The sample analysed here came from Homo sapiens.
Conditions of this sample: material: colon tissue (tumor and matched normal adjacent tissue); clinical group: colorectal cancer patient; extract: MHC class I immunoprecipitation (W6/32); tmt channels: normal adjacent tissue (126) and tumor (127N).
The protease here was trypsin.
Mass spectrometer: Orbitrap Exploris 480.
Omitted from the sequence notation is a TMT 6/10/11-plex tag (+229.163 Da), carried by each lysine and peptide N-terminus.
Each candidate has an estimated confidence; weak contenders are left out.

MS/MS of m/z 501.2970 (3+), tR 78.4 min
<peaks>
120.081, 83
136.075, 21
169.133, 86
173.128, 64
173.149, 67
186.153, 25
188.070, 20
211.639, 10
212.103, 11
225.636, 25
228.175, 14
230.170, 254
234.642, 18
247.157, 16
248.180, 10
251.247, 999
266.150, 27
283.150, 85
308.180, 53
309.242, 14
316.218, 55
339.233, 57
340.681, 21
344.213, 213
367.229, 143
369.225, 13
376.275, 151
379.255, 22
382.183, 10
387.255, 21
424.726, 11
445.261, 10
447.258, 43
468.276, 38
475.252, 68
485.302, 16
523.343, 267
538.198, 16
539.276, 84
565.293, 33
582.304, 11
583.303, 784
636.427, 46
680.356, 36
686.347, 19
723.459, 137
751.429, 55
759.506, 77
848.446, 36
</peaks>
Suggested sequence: HTDPVSIFK (0.99)
PTMs: only the fixed ones; Mass error: -1.0 ppm; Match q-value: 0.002; Source protein: Chloride anion exchanger (SLC26A3, P40879); Observed mass: 1500.869 Da; Specificity: one end was not made by the enzyme
Explained peaks:
| m/z | ion |
|---|---|
| 120.081 | Imm-F |
| 225.636 | b2-H2O++ |
| 230.170 | whole tag |
| 234.642 | b2++ |
| 283.150 | b3-H2O++ |
| 339.233 | a1 |
| 340.681 | b4++ |
| 367.229 | b1 |
| 376.275 | y1 |
| 424.726 | b6-H2O++ |
| 447.258 | int(VSIF) |
| 468.276 | b2 |
| 523.343 | y2 |
| 565.293 | b3-H2O |
| 583.303 | b3 |
| 636.427 | y3 |
| 680.356 | b4 |
| 723.459 | y4 |
| 848.446 | b6-H2O |